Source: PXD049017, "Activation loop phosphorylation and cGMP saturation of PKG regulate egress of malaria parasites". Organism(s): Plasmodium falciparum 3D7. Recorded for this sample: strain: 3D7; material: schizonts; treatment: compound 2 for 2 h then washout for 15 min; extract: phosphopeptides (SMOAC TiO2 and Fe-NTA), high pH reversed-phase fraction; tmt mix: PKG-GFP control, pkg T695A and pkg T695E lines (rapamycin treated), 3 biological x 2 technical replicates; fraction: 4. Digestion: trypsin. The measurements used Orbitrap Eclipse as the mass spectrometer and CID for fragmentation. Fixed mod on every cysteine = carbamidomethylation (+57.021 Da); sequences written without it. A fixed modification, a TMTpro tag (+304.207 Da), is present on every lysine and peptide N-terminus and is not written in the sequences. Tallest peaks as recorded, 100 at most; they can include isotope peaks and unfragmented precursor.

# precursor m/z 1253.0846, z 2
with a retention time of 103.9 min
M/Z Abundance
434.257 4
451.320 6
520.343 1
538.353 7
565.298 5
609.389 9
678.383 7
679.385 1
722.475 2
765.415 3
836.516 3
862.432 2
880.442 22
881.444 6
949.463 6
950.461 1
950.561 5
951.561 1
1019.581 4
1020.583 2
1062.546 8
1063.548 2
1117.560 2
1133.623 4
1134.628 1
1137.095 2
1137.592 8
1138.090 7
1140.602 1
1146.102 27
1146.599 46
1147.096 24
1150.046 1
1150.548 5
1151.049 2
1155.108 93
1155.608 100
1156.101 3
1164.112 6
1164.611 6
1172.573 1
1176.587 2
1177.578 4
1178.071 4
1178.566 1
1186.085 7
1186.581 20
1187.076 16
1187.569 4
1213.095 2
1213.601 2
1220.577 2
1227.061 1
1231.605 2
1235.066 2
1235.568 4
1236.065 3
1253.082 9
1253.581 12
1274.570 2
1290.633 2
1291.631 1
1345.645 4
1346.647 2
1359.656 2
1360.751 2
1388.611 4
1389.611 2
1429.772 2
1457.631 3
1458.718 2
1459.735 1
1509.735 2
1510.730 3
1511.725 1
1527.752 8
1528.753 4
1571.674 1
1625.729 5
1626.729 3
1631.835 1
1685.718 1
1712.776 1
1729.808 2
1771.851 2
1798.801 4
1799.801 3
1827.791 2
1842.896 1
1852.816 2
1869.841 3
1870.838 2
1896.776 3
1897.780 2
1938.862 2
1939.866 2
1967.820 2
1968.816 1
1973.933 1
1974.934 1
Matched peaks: y1 +K at 451.320; y2 +S at 538.353; y3 +A at 609.389; y4 +I at 722.475; y5 +N at 836.516; y6 +N at 950.561; y7 +S(ph) at 1117.560; y8 +N at 1231.605; y9 +N at 1345.645; y10 +L at 1458.718; y11 +S(ph) at 1625.729; y13 +SD at 1827.791; b1 +E at 434.257; b2 +M at 565.298; b3 +L at 678.383; b4 +S at 765.415; b5 +D at 880.442; b8 +S(ph)LN at 1274.570; b9 +N at 1388.611; b13 at 1896.776; b14 +A at 1967.820; y2-H2O at 520.343; y7-H3PO4 at 1019.581; y8-H3PO4 at 1133.623; y10-H3PO4 at 1360.751; y11-H3PO4 at 1527.752; y13-H3PO4 at 1729.808; y14-H3PO4 at 1842.896; y15-H3PO4 at 1973.933; b5-H2O at 862.432; b6-H3PO4 at 949.463; b7-H3PO4 at 1062.546; b8-H3PO4 at 1176.587; b9-H3PO4 at 1290.633; b10-H3PO4 at 1457.631; b11-H3PO4 at 1571.674; b12-H3PO4 at 1685.718; b13-H3PO4 at 1798.801; b14-H3PO4 at 1869.841; p^2+ at 1253.082; b3 M+1 at 679.385; b5 M+1 at 881.444; b6-H3PO4 M+1 at 950.461; y6 M+1 at 951.561; y7-H3PO4 M+1 at 1020.583; b7-H3PO4 M+1 at 1063.548; y8-H3PO4 M+1 at 1134.628; p^2+ M+1 at 1253.581; b9-H3PO4 M+1 at 1291.631; y9 M+1 at 1346.647; b9 M+1 at 1389.611; y11-H3PO4 M+1 at 1528.753; y11 M+1 at 1626.729; b13-H3PO4 M+1 at 1799.801; b14-H3PO4 M+1 at 1870.838; b13 M+1 at 1897.780; b14 M+1 at 1968.816; y15-H3PO4 M+1 at 1974.934
What it could be:
* EMLSDS(ph)LNNS(ph)NNIASK - 0.99
Modifications: phosphorylation on S6 and phosphorylation on S10 | Formula: C85[13C]14H169N23[15N]4O41P2S | Calculated mass: 2504.1516 Da | Mass error: +1.2 ppm | Intensity explained: 34% | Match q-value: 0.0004 | Source protein: Eukaryotic translation initiation factor 3 subunit C (PF3D7_1206200, Q8I5Y3) | Position in protein: 555-570 | Protein's organism: Plasmodium falciparum | Observed mass: 2504.155 Da | Residues the ladder does not order: none